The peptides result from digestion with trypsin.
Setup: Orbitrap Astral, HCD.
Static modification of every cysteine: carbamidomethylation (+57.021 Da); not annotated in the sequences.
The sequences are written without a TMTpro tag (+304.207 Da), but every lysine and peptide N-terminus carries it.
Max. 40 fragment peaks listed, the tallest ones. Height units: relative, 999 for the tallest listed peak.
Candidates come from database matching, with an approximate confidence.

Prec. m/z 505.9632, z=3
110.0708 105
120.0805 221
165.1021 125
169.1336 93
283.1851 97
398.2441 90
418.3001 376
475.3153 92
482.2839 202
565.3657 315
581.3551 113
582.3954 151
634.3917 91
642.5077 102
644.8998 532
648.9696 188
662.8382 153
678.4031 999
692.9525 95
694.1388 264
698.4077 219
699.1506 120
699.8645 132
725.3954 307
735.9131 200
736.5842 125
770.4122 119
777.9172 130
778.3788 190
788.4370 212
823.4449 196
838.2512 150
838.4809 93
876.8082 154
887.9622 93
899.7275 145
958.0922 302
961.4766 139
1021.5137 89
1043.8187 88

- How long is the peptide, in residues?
  10 residues long.

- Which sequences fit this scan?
  LFCIPVHGIR
Probability correct: 0.99
Other candidates: nothing close

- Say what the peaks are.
  678.4031 is y6; 418.3001 is b1; 565.3657 is b2; 725.3954 is b3; 120.0805 is imm F; 482.2839 is y4; 581.3551 is y5; 110.0708 is imm H; 838.4809 is b4

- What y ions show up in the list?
  y4, y5 and y6.